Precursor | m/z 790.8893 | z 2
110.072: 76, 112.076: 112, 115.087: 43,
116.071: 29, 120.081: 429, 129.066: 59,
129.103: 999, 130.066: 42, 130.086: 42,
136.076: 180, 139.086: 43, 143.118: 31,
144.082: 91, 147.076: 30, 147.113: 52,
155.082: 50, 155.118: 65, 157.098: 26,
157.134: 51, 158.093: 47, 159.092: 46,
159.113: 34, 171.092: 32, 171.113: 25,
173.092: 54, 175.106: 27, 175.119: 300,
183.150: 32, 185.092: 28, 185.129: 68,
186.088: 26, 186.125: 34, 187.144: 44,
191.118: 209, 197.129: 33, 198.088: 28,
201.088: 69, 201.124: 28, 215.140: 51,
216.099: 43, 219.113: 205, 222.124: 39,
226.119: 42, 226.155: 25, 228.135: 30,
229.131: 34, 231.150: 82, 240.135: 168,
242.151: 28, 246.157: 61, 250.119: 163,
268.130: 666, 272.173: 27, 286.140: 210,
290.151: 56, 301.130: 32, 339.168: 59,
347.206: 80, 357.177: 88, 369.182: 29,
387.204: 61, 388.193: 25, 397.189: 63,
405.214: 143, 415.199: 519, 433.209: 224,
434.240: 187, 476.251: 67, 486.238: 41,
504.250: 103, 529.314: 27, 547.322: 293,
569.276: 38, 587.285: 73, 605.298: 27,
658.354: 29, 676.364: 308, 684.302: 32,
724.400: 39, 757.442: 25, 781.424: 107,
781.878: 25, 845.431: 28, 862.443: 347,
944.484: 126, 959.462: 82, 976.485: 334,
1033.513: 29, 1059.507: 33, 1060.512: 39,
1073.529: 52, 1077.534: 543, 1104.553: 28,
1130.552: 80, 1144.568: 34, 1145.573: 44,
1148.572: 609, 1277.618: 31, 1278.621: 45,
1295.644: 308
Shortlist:
- EK(+27.99)FATNWELSTAR (confidence 60%)
- (+27.99)-EKFATNWELSTAR (confidence 30%)
From protein: OmpA-like domain-containing protein (NITMOv2_2507, A0A0K2GD97); Protein positions: 439-451; Protein's organism: Nitrospira moscoviensis; Observed mass: 1579.764 Da
Labelled peaks (best match):
268.130,b2-H2O
1148.572,y10
1077.534,y9
415.199,b3-H2O
120.081,immonium F
862.443,y7
976.485,y8
1295.644,y11
676.364,y6
175.119,y1
547.322,y5
433.209,b3
286.140,b2
191.118,internal-FA-CO
219.113,internal-FA
434.240,y4
405.214,a3
504.250,b4
959.462,y8-NH3
1130.552,y10-H2O
347.206,y3
587.285,b5-H2O
476.251,a4
246.157,y2
173.092,internal-AT
155.082,internal-AT-H2O
158.093,y1-NH3
159.092,immonium W
1278.621,y11-NH3
216.099,internal-TN
486.238,b4-H2O
1060.512,y9-NH3
229.131,y2-NH3
301.130,internal-NW
1277.618,y11-H2O
658.354,y6-H2O
198.088,internal-TN-H2O
201.124,internal-LS
529.314,y5-H2O
605.298,b5
781.878,precursor-H2O++

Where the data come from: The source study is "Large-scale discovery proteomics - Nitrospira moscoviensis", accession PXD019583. The sample was obtained from Nitrospira moscoviensis. Protease used: trypsin. What were the spectra measured on? Q Exactive.